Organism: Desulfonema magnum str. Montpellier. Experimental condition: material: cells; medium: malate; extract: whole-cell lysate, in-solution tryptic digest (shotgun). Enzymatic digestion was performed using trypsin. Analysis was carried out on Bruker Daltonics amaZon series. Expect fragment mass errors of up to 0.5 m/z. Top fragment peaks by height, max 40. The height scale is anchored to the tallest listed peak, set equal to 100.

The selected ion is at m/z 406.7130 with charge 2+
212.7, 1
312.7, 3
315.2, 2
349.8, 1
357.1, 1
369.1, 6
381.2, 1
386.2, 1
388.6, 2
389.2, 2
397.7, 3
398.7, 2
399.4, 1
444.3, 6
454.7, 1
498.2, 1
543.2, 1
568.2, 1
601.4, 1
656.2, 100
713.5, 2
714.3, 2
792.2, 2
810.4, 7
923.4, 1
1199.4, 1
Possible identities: {"VGPDEPAK": "almost certain, 98%"}
Modified residues: none | Formula: C35H57N9O13 | Mass error: +4.8 ppm | Share of listed intensity explained: 77% | Cleavages seen: 4 of 7 | Protein: Acetate--CoA ligase (acsA1, A0A975BJM0) | Order not shown by the fragments: P3-D4, P6-K8
Annotated peaks: 315.2 [y3], 369.1 [b4], 397.7 [precursor-H2O²⁺], 444.3 [y4], 498.2 [b5], 656.2 [y6], 713.5 [y7]